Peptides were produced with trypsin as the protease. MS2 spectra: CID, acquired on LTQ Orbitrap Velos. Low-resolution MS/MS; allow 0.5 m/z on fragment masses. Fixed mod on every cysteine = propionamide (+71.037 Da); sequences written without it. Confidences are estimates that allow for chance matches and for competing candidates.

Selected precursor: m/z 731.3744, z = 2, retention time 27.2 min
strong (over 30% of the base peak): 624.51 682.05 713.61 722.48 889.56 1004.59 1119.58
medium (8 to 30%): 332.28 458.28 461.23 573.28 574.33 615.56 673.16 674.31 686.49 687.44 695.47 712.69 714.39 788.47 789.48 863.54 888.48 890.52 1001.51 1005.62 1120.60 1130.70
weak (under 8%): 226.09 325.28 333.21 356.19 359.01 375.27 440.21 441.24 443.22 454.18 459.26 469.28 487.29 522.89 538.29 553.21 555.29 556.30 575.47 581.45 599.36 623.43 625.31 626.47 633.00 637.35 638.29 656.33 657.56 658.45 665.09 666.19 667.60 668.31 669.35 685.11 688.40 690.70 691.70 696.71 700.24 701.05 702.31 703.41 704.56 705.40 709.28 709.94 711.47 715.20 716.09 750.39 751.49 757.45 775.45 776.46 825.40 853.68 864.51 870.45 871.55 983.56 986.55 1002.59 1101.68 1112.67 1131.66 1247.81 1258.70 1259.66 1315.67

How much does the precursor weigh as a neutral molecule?
Neutral mass: 1460.734 Da; formula: (m/z − 1.00728) × 2.

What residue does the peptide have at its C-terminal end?
K, lysine.

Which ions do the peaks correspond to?
y4: 332.28
y5 +E: 461.23
y6 +I: 574.33
y7 +I: 687.44
y8 +T: 788.47
y9 +T: 889.56
y10 +D: 1004.59
y11 +D: 1119.58
y12^2+ +K: 624.51
y13^2+ +D: 682.05
b4: 458.28
b5 +D: 573.28
b6 +T: 674.31
b7 +T: 775.45
b8 +I: 888.48
b9 +I: 1001.51
b10 +E: 1130.70
b12 +GA: 1258.70
b13 +G: 1315.67
y5-18: 443.22
y7-18: 669.35
y10-18: 986.55
y12-18^2+: 615.56
b3-18: 325.28
b4-18: 440.21
b5-18: 555.29
b6-18: 656.33
b7-18: 757.45
b8-18: 870.45
b9-18: 983.56
b10-18: 1112.67
parent-18^2+: 722.48
b4 isotope: 459.26
y6 isotope: 575.47
y7 isotope: 688.40
b7 isotope: 776.46
y8 isotope: 789.48
y9 isotope: 890.52
b9 isotope: 1002.59
y10 isotope: 1005.62
y11 isotope: 1120.60
b10 isotope: 1131.66
b12 isotope: 1259.66

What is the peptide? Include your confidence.
VDKDDTTIIEGAGK
Chance of being right: 0.99
Close rivals: nothing close

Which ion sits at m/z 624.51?
The signal at m/z 624.51 is annotated y12^2+: the last 12 residues (KDDTTIIEGAGK), charge 2+.

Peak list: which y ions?
y4, y5, y6, y7, y8, y9, y10, y11, y12 and y13.

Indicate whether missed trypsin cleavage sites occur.
1; cleavage was missed after K3.

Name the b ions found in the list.
b4, b5, b6, b7, b8, b9, b10, b12 and b13.